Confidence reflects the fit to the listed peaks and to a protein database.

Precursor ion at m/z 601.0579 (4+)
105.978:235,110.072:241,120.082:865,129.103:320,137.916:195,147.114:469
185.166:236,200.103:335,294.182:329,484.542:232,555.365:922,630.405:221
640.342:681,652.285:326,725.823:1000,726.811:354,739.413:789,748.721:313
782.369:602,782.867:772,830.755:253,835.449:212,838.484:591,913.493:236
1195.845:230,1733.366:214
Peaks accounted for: 120.08 (imm. F), 129.10 (y1-H2O), 147.11 (y1), 294.18 (y2), 640.34 (b6), 652.29 (y10^2), 725.82 (y11^2), 739.41 (b7), 782.37 (y12^2), 782.87 (y12^2 M+1), 838.48 (b8)
Rank 1: GTLRPDVVLFEDRMSEDFFK (probable)
Calculated monoisotopic mass: 2400.1784 Da
Matched intensity: 60%
From protein: protein acetyllysine N-acetyltransferase (SAMN02745219_02950, A0A1M6KR03)
Observed mass: 2400.202 Da

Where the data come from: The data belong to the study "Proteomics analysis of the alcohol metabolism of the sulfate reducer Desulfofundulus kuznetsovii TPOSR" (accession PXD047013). Organism: Desulfofundulus sp. TPOSR. Recorded for this sample: strain: TPOSR (DSM 110707); genome: GCF_011393055.1; material: cells; treatment: lactate (20 mM) as electron donor; time: mid-exponential phase. The proteins underwent trypsin digestion. Peptides were fragmented with HCD and the spectra were recorded on Orbitrap Exploris 480.